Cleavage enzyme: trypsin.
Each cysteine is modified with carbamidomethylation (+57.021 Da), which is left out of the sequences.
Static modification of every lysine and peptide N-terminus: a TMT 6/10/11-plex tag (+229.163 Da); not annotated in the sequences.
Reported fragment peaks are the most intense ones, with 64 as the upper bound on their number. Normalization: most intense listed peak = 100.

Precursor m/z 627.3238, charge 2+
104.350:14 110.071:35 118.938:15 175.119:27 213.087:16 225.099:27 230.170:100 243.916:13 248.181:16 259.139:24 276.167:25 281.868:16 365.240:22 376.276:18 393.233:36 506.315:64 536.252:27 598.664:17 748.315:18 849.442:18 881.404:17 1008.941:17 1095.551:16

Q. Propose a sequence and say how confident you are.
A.
#1 YIPDMETR, 99%

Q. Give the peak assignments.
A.
230.170 → cleaved tag
506.315 → b2
393.233 → b1
175.119 → y1
536.252 → y4
276.167 → y2
259.139 → y2-NH3
365.240 → a1
849.442 → b5
748.315 → y6
213.087 → int PD